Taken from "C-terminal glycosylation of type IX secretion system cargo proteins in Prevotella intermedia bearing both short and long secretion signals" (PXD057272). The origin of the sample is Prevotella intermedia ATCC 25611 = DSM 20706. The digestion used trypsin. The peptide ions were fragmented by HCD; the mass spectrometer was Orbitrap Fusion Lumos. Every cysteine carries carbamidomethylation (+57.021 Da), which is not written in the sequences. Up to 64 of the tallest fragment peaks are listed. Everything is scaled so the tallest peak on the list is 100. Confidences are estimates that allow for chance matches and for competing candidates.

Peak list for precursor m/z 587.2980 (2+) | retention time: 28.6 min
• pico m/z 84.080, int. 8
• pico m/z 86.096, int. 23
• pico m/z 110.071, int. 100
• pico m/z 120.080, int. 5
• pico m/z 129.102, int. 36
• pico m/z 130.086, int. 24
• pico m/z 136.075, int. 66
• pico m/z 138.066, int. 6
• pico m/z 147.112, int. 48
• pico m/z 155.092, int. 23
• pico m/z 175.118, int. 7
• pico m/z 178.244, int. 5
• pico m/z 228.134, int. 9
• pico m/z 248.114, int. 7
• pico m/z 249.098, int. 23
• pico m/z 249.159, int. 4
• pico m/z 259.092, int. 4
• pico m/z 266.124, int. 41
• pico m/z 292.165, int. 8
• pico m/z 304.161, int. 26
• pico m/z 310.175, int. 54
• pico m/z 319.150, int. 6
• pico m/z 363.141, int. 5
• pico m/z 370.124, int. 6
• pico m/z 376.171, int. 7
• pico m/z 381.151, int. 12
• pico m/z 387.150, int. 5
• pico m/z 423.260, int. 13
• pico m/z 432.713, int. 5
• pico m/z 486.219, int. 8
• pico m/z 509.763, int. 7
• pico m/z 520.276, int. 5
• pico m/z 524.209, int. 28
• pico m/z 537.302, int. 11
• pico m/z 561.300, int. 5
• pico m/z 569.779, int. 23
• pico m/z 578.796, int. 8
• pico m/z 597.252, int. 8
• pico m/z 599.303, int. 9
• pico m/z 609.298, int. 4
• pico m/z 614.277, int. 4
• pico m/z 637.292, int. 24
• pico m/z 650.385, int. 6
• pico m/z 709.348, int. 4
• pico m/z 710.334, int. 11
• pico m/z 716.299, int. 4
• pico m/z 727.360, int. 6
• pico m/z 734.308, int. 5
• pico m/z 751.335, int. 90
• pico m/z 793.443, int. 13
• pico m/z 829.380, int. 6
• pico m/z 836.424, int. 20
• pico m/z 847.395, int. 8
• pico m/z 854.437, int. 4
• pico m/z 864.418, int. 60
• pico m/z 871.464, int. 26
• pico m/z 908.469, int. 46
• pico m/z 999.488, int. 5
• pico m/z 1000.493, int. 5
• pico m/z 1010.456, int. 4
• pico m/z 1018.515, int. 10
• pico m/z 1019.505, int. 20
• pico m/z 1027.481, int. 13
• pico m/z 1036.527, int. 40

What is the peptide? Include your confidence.
HQDE[Methyl]LNLYK - high, 90%

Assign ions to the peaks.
{"147.112": "y1", "310.175": "y2", "423.260": "y3", "537.302": "y4", "650.385": "y5", "793.443": "y6", "908.469": "y7", "1036.527": "y8", "266.124": "b2", "381.151": "b3", "524.209": "b4", "637.292": "b5", "319.150": "b5^2", "751.335": "b6", "376.171": "b6^2", "864.418": "b7", "432.713": "b7^2", "1027.481": "b8", "129.102": "y1-18", "130.086": "y1-17", "292.165": "y2-18", "520.276": "y4-17", "1018.515": "y8-18", "1019.505": "y8-17", "509.763": "y8-18^2", "248.114": "b2-18", "249.098": "b2-17", "363.141": "b3-18", "734.308": "b6-17", "847.395": "b7-17", "1010.456": "b8-17", "609.298": "a5", "836.424": "a7", "999.488": "a8", "228.134": "LN internal", "259.092": "DE[Methyl] internal", "387.150": "QDE[Methyl] internal", "486.219": "DE[Methyl]LN internal", "84.080": "K-17 immonium", "86.096": "L/I immonium", "110.071": "H immonium", "136.075": "Y immonium", "1000.493": "a8 isotope"}

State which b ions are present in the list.
b2, b3, b4, b5, b6, b7 and b8.

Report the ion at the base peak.
The ion observed at m/z 110.071 is H immonium. It represents the immonium ion of histidine.

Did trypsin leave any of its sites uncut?
No, none.

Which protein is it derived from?
S9 family peptidase (CUB97_08910, A0A2M8MAU8), residues 300 to 308 (not unique: other genes encoding it, 14).